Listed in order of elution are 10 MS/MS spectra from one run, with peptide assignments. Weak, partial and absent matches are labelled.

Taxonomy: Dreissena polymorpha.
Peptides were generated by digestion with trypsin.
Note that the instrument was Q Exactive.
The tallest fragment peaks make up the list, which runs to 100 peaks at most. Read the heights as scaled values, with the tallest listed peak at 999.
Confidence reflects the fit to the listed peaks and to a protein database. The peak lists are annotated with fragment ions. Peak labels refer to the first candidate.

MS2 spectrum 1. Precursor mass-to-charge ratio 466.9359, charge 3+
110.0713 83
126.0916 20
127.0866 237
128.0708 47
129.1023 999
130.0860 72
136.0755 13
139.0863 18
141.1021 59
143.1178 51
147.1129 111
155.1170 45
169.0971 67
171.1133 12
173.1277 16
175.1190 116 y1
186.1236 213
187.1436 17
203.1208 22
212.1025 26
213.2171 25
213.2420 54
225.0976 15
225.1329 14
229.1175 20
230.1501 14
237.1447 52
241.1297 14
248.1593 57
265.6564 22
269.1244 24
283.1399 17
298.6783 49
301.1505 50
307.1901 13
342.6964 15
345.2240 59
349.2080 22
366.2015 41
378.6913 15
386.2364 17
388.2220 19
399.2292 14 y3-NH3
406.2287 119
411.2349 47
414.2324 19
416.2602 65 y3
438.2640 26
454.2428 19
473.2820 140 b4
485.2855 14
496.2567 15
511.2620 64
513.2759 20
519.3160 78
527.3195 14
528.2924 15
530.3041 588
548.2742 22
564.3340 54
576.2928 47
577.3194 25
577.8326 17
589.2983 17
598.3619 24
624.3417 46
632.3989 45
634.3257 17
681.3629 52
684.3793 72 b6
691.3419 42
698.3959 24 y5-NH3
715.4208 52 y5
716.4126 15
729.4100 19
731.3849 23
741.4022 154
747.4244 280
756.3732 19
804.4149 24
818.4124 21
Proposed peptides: {"VIM(ox)IPNLWIQR": 0.45}

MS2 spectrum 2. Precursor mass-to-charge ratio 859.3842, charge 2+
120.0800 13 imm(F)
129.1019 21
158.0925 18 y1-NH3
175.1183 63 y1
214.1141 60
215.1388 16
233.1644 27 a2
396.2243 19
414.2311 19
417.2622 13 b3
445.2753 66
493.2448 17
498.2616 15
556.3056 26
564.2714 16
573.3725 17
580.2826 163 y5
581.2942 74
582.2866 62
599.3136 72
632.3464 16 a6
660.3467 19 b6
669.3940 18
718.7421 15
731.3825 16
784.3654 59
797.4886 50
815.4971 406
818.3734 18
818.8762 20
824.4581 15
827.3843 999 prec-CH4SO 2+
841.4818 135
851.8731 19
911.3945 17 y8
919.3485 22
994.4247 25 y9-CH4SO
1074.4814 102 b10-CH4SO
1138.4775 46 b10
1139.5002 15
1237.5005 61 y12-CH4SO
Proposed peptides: {"IFRGGEM(ox)SEDYNGAR": 0.90}
Matched intensity: 55%
Bond coverage: 5 of 14
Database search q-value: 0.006
Taxon: Dreissena polymorpha

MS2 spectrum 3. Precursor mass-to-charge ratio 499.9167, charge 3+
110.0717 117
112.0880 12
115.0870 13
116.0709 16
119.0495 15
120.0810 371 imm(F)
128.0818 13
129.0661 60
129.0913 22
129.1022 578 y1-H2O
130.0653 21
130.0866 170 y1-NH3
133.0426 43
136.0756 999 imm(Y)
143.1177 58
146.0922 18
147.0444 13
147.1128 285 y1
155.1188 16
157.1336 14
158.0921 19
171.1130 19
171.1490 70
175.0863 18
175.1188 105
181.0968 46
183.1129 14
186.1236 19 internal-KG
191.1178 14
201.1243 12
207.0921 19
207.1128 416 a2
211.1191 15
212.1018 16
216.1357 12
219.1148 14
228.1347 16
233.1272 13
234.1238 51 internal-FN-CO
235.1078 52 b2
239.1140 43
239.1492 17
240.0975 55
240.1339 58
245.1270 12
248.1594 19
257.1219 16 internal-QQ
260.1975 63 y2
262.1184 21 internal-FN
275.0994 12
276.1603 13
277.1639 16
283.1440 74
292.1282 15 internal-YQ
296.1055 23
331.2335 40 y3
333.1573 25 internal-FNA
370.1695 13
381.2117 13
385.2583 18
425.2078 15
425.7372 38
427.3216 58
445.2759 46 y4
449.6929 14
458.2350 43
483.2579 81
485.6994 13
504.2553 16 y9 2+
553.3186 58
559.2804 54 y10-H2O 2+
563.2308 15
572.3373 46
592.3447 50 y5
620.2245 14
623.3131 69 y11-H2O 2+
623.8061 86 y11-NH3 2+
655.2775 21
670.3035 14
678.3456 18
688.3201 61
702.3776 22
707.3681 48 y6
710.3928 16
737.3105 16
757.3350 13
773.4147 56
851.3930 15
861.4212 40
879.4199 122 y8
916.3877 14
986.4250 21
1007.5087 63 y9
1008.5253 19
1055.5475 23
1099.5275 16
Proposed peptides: {"AYQQKGDDFNAIK": 0.99}
Matched intensity: 64%
Bond coverage: 9 of 12
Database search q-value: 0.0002
Taxon: Dreissena polymorpha

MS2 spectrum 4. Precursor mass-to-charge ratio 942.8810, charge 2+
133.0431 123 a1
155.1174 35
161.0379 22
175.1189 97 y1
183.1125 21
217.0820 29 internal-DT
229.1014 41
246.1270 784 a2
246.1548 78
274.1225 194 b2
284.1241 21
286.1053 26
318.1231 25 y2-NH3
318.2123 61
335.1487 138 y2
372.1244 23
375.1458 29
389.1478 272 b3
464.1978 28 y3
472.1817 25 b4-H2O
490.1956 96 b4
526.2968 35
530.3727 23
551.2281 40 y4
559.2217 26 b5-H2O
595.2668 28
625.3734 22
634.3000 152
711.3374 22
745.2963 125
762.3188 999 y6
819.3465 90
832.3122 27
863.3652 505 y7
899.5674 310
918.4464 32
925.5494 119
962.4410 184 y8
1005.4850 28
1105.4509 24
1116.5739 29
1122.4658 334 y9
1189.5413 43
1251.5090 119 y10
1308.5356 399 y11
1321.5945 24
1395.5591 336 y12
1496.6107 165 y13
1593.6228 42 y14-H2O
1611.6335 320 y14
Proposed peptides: {"C(cam)IDTSGEC(cam)VTPNSEC(cam)R": 0.99}
Matched intensity: 78%
Bond coverage: 13 of 15
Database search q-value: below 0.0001

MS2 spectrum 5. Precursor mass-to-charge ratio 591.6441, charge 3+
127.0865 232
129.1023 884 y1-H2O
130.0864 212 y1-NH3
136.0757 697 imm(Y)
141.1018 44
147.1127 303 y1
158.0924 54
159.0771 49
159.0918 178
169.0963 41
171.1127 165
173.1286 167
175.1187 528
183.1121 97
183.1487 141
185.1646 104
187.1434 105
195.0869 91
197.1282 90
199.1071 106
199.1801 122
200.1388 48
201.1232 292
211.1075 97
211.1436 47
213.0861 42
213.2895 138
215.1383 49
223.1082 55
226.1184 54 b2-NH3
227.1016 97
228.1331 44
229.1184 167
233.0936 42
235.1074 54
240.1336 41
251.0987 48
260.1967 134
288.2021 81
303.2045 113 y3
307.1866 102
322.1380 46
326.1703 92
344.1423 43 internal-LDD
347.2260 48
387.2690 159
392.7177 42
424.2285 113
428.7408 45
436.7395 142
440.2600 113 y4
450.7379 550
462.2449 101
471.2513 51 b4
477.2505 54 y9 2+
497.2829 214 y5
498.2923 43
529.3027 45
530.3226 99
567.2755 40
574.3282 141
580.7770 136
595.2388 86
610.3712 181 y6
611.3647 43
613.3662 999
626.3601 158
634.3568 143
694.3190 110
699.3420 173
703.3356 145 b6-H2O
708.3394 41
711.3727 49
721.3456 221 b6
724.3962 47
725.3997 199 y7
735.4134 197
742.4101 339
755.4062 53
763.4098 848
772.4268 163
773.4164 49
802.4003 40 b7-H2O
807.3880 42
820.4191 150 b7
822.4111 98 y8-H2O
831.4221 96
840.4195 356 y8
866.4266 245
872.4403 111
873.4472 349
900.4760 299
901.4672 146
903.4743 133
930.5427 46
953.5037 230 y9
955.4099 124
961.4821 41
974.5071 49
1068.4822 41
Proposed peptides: {"KNIDYSVLDDIGHGVK": 0.99}
Matched intensity: 28%
Bond coverage: 10 of 15
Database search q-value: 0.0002
Taxon: Dreissena polymorpha

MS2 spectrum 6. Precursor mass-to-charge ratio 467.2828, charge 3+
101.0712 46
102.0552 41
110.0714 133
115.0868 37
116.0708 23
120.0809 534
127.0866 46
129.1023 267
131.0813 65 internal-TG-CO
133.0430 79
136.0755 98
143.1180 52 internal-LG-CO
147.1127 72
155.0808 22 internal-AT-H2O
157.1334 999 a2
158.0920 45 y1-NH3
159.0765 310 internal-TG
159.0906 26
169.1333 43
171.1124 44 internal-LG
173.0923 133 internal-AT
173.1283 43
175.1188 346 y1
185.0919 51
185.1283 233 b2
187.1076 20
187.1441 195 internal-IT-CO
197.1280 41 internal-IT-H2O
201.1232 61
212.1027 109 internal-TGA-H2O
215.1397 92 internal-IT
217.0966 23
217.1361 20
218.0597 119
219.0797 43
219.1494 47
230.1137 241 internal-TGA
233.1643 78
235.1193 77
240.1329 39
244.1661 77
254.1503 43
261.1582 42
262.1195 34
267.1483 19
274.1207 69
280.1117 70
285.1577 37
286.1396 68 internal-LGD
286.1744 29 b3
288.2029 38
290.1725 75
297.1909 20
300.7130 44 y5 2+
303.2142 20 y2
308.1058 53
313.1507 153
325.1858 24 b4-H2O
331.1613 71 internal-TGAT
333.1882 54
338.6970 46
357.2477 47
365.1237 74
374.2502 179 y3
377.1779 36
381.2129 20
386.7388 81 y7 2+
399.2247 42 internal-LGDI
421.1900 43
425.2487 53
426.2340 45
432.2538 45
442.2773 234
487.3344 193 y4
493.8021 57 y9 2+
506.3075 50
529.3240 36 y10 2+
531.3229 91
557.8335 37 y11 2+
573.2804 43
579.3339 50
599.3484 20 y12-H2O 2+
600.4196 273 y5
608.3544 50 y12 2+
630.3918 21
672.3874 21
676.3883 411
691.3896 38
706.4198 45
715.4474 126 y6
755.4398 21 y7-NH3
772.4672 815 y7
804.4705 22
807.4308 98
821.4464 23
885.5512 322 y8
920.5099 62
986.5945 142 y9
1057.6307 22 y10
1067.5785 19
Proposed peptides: {"AITGATLGDIIAKR": 0.99}
Matched intensity: 55%
Bond coverage: 12 of 13
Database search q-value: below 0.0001
Taxon: Dreissena polymorpha

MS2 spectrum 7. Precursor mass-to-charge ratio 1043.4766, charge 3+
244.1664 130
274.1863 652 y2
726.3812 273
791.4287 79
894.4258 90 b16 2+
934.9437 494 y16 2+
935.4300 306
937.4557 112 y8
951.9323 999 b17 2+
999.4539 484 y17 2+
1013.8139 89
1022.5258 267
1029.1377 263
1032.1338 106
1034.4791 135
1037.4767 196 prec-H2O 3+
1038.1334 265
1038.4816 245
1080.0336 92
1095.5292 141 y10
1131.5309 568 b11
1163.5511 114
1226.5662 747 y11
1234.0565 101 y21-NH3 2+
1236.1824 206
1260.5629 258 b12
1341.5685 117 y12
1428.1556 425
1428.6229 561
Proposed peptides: {"AC(cam)GGTVVNRTDELREEDMGTGC(cam)GLFEVR": 0.90}
Matched intensity: 58%
Bond coverage: 7 of 27
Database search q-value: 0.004

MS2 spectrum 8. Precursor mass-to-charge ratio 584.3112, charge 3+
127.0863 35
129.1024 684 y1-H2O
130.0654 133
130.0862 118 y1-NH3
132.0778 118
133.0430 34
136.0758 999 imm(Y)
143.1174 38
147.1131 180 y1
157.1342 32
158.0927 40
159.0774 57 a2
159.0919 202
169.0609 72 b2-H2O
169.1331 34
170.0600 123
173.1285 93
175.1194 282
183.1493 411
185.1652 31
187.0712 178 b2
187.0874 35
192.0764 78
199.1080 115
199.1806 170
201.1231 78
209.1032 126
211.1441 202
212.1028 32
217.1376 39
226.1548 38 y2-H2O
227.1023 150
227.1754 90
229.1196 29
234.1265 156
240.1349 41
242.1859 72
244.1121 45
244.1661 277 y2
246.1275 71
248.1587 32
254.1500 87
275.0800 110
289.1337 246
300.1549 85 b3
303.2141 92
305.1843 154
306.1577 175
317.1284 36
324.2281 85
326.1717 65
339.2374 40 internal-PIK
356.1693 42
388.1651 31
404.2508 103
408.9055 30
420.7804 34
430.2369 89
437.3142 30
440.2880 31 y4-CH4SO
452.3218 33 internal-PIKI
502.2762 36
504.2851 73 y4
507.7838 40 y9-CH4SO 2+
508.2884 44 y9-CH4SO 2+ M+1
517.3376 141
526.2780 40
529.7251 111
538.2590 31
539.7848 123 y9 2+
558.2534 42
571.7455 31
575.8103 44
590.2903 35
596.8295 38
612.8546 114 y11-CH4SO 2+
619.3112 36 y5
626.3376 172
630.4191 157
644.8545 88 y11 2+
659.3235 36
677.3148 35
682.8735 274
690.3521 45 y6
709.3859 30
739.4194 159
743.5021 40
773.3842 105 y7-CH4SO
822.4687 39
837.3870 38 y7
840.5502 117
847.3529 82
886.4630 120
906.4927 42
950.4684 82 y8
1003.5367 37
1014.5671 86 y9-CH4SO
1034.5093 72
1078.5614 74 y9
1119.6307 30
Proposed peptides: {"EGIYPIKIM(ox)ADLM(ox)PK": 0.99}
Matched intensity: 36%
Bond coverage: 11 of 14
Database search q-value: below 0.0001
Taxon: Dreissena polymorpha

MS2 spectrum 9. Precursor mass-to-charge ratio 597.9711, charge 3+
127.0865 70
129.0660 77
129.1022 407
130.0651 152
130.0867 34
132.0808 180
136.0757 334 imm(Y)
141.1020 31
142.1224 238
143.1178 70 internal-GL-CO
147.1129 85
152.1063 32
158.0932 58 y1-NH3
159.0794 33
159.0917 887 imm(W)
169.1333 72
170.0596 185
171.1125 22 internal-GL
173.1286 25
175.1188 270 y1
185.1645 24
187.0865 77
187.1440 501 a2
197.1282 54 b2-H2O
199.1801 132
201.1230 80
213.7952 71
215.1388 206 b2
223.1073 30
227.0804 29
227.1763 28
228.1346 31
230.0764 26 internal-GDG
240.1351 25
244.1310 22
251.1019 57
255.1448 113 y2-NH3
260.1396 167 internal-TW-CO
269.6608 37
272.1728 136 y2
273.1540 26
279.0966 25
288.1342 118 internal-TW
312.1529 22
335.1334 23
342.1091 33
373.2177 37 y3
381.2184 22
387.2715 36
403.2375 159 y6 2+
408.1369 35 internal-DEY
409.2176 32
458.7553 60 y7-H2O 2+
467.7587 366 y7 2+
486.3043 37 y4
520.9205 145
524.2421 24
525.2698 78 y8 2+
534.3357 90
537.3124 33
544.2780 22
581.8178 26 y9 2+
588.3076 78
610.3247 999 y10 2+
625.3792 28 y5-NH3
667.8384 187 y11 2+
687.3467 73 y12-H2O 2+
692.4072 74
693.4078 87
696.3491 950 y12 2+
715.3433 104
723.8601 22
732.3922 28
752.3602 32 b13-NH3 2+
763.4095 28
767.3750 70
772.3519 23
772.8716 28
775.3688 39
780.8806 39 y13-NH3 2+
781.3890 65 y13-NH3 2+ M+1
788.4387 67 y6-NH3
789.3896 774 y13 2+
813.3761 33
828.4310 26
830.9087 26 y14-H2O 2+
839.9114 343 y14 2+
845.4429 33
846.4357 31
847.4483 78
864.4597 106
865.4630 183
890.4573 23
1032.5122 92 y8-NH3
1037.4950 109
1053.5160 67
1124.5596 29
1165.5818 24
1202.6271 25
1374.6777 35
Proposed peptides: {"ITWGDGLDEYRLTPR": 0.99}
Matched intensity: 64%
Bond coverage: 13 of 14
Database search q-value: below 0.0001
Taxon: Dreissena polymorpha

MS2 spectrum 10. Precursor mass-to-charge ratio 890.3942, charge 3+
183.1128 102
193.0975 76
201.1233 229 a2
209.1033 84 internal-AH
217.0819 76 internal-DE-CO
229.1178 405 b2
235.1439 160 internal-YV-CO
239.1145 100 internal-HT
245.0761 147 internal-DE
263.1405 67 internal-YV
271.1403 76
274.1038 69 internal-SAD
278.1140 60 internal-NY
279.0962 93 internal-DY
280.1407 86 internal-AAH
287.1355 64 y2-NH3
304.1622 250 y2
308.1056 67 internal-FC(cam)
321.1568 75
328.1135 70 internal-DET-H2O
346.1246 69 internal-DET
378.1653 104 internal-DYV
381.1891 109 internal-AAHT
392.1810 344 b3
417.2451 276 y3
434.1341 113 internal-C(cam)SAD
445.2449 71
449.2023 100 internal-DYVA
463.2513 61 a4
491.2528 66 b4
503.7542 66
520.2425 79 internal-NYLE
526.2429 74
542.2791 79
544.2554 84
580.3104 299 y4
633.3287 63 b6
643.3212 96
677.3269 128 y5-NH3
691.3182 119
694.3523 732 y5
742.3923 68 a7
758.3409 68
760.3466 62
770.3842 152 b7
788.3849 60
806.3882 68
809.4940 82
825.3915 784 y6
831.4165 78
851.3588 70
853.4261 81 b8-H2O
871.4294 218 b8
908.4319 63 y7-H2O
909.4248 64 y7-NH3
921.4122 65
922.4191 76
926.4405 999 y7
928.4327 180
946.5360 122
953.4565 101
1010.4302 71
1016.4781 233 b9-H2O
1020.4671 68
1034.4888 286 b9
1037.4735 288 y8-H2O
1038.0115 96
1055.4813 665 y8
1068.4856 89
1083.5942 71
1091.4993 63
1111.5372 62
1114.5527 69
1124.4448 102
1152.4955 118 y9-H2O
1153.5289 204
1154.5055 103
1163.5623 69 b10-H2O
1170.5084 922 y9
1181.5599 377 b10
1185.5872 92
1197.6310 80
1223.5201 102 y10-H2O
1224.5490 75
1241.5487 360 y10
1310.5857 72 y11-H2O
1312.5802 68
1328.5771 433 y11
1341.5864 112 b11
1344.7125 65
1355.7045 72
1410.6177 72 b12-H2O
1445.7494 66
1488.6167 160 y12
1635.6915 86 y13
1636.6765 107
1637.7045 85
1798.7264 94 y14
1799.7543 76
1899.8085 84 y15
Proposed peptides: {"IDYVAAHTYFC(cam)SADETMNYLER": 0.99}
Matched intensity: 76%
Bond coverage: 18 of 21
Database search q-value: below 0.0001
Taxon: Dreissena polymorpha